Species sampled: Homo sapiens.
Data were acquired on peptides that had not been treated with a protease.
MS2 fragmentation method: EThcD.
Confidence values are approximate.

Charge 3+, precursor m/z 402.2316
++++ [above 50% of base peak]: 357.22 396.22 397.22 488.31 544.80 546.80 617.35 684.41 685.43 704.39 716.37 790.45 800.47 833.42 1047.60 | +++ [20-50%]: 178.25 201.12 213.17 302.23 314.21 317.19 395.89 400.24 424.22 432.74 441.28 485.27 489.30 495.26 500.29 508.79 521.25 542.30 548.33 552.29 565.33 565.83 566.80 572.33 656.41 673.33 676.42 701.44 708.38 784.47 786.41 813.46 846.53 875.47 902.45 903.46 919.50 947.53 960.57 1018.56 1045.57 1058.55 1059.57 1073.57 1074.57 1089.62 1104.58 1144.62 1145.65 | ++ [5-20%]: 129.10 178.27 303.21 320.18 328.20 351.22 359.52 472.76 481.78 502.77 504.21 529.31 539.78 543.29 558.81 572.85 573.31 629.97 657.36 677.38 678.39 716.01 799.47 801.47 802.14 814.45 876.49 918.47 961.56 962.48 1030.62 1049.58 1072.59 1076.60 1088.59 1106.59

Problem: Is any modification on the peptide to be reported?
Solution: No, none.

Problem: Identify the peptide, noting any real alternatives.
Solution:
- ELFNRIEKR | secure, 99%

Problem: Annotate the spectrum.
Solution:
303.21 → y2
351.22 → y5^2+
396.22 → p-H2O^3+
400.24 → z6^2+
481.78 → y7^2+
529.31 → z4
677.38 → c5
684.41 → y5-NH3
685.43 → z5
701.44 → y5
790.45 → c6
799.47 → z6
800.47 → z6+H
919.50 → c7
1047.60 → c8

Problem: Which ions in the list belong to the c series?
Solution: c5, c6, c7 and c8.